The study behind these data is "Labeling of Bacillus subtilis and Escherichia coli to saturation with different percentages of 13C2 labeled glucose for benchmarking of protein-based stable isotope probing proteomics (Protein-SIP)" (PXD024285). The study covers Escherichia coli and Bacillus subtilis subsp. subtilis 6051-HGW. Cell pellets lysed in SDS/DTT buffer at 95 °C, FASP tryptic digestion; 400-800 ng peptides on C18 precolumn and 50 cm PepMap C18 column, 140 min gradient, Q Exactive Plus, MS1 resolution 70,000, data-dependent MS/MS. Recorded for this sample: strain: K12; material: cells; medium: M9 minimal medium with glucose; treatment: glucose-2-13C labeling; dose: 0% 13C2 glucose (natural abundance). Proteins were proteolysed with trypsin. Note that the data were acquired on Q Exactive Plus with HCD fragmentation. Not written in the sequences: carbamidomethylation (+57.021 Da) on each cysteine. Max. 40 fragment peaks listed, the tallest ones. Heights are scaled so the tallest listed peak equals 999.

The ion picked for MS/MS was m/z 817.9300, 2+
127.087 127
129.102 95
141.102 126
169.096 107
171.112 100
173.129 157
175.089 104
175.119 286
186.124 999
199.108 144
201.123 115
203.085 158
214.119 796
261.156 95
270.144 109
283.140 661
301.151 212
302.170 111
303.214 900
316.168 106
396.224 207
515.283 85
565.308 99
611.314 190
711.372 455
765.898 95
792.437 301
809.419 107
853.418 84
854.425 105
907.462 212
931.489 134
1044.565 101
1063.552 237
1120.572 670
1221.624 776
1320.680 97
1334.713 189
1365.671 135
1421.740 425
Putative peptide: NVSLTGGVDNLFDKR (near certain)
Mods: none
Elemental formula: C70H115N21O24
Monoisotopic mass: 1633.8424 Da
Precursor error: +1.9 ppm
Matched intensity: 80%
Cleavages seen: 10 of 14
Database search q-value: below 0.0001
From protein: Ferrienterobactin receptor (fepA, P05825)
Residues: 690-704
Stretches of unproven order: N1-V2, G7-V8, N10-L11, F12-D13
Fragment ions:
  173.13 internal-SL-CO
  175.12 y1
  186.12 a2
  201.12 internal-SL
  214.12 b2
  283.14 b3-H2O
  301.15 b3
  302.17 internal-SLT
  303.21 y2
  396.22 b4-H2O
  515.28 b5
  565.31 y4
  611.31 y11 2+
  711.37 y13 2+
  792.44 y6
  809.42 prec-NH3 2+
  907.46 y7
  1063.55 y9
  1120.57 y10
  1221.62 y11
  1334.71 y12
  1421.74 y13
Another precursor seems to contribute: AMLFELDNNIQSLK, 2+, precursor 818.43. Ions: b2 203.09, b3 316.17, y8 931.49, y9 1044.57, y11 1320.68